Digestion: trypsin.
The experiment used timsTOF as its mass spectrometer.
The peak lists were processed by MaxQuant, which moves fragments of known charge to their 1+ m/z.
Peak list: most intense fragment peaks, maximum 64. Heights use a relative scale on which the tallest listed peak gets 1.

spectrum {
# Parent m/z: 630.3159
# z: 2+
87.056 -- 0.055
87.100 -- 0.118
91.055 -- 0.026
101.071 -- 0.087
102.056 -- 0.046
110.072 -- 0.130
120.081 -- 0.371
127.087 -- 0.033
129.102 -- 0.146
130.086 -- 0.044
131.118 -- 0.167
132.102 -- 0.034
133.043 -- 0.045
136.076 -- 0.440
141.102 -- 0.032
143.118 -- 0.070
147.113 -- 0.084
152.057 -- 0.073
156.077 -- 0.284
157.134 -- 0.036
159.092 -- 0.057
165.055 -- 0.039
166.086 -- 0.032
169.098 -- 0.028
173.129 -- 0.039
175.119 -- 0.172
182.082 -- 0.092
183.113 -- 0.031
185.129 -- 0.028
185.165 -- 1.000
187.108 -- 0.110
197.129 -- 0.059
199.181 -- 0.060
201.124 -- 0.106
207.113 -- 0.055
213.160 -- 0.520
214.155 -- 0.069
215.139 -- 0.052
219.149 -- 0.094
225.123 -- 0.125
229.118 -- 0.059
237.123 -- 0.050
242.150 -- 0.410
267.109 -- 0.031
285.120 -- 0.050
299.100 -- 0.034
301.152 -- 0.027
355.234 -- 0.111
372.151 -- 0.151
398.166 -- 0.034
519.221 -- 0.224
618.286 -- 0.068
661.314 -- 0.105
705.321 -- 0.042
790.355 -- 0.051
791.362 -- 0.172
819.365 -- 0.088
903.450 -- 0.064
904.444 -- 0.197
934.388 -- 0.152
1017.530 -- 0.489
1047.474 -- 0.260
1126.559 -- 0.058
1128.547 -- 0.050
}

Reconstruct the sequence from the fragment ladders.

Precursor: m/z 630.3159; charge: 2+; neutral mass: 1258.617 Da.

The y series goes from the C-terminus, and its starting value is water plus a proton (19.018):
y1 156.077: +137.059 = H
y2 285.120: +129.043 = E
y3 372.151: +87.031 = S
y4 519.221: +147.070 = F
y5 618.286: +99.065 = V
y6 705.321: +87.035 = S
y7 819.365: +114.044 = N
y8 934.388: +115.023 = D
y9 1047.474: +113.086 = L/I
Between the last y ion and the whole peptide (MH+): 212.15 = a gap that may be L/I + V (this step gives no order)

Partial sequence: {212.15}LDNSVFSEH. I and L are not distinguished.

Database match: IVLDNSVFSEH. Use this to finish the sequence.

The gap of 212.15 is IV, calculated 212.152.
Total: 1258.619 Da calculated, 1258.617 Da from the precursor.

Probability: 99%
Annotation: 156.08 (y1+) | 285.12 (y2+) | 372.15 (y3+) | 519.22 (y4+) | 618.29 (y5+) | 705.32 (y6+) | 819.37 (y7+) | 934.39 (y8+) | 1047.47 (y9+) | 213.16 (b2+) | 267.11 (y2-H2O+) | 185.17 (a2+) | 169.10 (int. SV-H2O) | 187.11 (int. SV) | 201.12 (int. LD-CO) | 229.12 (int. LD) | 301.15 (int. NSV) | 87.06 (immonium N) | 102.06 (immonium E) | 110.07 (immonium H) | 120.08 (immonium F)